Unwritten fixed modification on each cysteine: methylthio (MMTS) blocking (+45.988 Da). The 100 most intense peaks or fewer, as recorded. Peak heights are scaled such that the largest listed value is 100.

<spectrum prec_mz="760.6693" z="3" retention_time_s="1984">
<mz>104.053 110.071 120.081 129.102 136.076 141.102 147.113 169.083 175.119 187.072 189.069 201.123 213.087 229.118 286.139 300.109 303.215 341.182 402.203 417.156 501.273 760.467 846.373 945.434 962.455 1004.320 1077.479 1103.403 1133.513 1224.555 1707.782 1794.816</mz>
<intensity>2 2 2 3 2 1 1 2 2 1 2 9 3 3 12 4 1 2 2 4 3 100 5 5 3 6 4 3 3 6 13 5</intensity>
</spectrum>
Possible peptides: {"EGSPDSPATDVFDNTEEGEKR": "90%"}
Error: +1.5 ppm; Share of listed intensity explained: 20%; Neutral mass: 2278.986 Da; Residues the ladder does not order: E1-G2, S3-D5, P7-V11, N14-E19
Identified fragments: 120.081 imm F, 175.119 y1, 187.072 b2, 303.215 y2, 945.434 y8-NH3, 962.455 y8, 1077.479 y9, 1224.555 y10, 1707.782 y15, 1794.816 y16

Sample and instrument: organism=Acipenser baerii. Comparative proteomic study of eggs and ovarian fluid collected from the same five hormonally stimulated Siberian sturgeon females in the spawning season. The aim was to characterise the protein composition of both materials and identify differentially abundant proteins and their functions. Digestion: trypsin. MS used: Orbitrap Exploris 480.